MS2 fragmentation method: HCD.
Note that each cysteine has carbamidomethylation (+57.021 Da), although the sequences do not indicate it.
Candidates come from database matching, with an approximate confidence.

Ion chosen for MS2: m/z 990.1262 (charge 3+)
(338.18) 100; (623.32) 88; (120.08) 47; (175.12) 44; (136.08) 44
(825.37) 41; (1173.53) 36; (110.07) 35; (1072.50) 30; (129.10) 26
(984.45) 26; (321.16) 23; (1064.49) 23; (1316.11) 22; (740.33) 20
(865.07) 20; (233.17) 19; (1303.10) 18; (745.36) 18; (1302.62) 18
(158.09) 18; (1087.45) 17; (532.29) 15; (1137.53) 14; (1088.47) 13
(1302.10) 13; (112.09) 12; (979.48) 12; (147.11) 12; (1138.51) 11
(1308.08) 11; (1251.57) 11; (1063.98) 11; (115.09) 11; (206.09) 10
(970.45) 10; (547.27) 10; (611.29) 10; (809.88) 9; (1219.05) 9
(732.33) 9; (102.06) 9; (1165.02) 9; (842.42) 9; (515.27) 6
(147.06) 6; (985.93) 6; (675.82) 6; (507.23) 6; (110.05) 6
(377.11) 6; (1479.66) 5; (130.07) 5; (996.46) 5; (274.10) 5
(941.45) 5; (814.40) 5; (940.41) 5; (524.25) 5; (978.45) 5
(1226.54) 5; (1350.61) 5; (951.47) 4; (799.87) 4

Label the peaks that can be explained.
- 175.12: y_1+
- 338.18: y_2+
- 524.25: y_4+
- 623.32: y_5+
- 825.37: y_7+
- 940.41: y_8+
- 1087.45: y_9+
- 745.36: y_12++
- 809.88: y_13++
- 1063.98: y_17++
- 1137.53: y_18++
- 1219.05: y_19++
- 865.07: y_20+++
- 532.29: b_4+
- 842.42: b_6+
- 979.48: b_7+
- 547.27: b_8++
- 611.29: b_9++
- 1350.61: b_10+
- 675.82: b_10++
- 1479.66: b_11+
- 740.33: b_11++
- 941.45: b_14++
- 1072.50: b_16++
- 1173.53: b_18++
- 1251.57: b_20++
- 1316.11: b_21++
- 158.09: y_1-NH3+
- 321.16: y_2-NH3+
- 507.23: y_4-NH3+
- 1226.54: y_10-NH3+
- 515.27: b_4-NH3+
- 1165.02: b_18-NH3++
- 233.17: a_2+
- 984.45: prec-NH3+++
- 102.06: E immonium
- 110.07: H immonium
- 112.09: R-NH3 immonium
- 120.08: F immonium
- 136.08: Y immonium
- 1064.49: y_17++ M+1

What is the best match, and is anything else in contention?
FLDRYFHNQEEFVRFDSDVGEYR (prob. 0.99)